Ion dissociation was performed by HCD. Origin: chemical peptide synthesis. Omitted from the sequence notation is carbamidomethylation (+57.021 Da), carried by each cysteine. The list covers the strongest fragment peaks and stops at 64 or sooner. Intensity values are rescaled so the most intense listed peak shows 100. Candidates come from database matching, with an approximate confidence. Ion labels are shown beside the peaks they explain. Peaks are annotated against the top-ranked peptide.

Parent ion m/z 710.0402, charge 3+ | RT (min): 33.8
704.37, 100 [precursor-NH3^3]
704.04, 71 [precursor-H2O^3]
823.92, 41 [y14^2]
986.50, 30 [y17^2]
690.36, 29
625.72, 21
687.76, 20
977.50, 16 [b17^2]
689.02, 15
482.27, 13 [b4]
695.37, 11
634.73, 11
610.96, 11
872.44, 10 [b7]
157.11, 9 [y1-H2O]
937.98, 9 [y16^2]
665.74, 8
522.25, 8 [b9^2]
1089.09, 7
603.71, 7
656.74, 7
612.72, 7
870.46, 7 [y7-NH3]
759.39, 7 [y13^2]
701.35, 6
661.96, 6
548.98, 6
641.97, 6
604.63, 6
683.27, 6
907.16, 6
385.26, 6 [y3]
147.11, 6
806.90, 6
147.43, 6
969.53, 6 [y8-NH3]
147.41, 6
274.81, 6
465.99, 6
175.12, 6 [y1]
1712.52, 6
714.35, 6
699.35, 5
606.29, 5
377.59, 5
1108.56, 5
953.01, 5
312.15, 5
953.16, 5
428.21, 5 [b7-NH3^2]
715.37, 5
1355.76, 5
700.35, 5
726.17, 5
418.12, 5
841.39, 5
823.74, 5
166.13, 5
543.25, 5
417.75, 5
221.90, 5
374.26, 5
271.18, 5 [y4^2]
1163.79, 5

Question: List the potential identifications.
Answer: RPLDEFNNGVVMTNRPLR (very strong)

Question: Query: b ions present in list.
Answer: b4, b7, b9 and b17.

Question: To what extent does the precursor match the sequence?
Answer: Calculated m/z 710.0409 implies an error of -0.9 ppm.